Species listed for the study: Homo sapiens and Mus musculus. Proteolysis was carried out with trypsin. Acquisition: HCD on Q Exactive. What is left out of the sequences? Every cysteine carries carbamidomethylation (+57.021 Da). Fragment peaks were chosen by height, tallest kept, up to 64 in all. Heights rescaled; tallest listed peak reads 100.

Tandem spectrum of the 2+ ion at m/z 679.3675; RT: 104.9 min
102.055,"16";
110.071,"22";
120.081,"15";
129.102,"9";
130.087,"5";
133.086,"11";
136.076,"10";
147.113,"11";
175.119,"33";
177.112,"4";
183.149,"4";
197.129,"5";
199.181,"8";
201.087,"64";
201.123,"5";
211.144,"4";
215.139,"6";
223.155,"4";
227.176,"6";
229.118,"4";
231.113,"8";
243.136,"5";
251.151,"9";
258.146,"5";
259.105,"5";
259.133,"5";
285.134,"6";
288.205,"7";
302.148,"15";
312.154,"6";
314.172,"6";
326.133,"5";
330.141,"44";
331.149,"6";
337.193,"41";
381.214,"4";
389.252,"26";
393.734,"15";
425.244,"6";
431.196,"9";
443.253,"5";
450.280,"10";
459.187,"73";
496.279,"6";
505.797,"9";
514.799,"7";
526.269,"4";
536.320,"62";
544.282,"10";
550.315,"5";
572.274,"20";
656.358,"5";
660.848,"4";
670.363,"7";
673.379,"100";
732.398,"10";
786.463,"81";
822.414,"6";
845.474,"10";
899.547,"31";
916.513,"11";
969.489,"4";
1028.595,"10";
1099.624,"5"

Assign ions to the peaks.
102.055 = immonium E | 110.071 = immonium H | 120.081 = immonium F | 175.119 = y1 | 197.129 = int(TL-H2O) | 199.181 = int(IL-CO) | 201.087 = int(AE) | 215.139 = int(TL) | 223.155 = int(LH-CO) | 227.176 = int(IL) | 231.113 = a2 | 243.136 = int(EI) | 251.151 = int(LH) | 259.105 = b2 | 285.134 = int(HF) | 288.205 = y2 | 302.148 = a3 | 314.172 = int(AEI) | 330.141 = b3 | 337.193 = y5(2+) | 389.252 = y3 | 393.734 = y6(2+) | 431.196 = a4 | 450.280 = y7(2+) | 459.187 = b4 | 505.797 = y8-H2O(2+) | 514.799 = y8(2+) | 536.320 = y4 | 550.315 = y9(2+) | 572.274 = b5 | 656.358 = y5-NH3 | 670.363 = parent-H2O(2+) | 673.379 = y5 | 786.463 = y6 | 822.414 = b7 | 899.547 = y7 | 969.489 = b8 | 1028.595 = y8 | 1099.624 = y9

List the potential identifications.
{"(pyro)-QFAEILHFTLR": 0.99}

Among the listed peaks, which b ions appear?
b2, b3, b4, b5, b7 and b8.